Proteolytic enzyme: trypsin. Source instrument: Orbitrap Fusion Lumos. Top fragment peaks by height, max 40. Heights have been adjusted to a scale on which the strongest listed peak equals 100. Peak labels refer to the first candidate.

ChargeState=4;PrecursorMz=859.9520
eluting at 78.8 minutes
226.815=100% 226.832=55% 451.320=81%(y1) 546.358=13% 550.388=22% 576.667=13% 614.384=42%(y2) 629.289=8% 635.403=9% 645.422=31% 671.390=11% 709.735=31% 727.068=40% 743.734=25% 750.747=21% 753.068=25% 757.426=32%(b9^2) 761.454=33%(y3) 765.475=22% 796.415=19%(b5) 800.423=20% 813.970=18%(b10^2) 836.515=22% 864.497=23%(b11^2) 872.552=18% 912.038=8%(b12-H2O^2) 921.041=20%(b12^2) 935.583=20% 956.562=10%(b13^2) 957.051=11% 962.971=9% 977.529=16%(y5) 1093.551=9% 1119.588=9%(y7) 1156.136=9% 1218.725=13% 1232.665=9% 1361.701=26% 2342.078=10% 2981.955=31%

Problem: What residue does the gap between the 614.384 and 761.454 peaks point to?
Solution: The interval measures 147.070 and matches phenylalanine (F), residue mass 147.068.

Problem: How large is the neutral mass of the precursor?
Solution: 3435.779 Da, obtained as 4 × (m/z − 1.00728).

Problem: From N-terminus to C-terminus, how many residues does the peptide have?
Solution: Length: 23 residues.

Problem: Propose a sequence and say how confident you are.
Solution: [TMTpro]-AAGYELGK[TMTpro]DITLAMDC[Carbamidomethyl]AASEFYK[TMTpro]
How sure: secure, 99%

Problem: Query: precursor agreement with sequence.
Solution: Compared with the calculated m/z (859.9542), the error amounts to -2.5 ppm.

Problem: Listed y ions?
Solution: y1, y2, y3, y5 and y7.

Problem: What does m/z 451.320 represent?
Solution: At m/z 451.320: y1, corresponding to the last residue (K), charge 1+.

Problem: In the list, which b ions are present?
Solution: b5, b9, b10, b11, b12 and b13.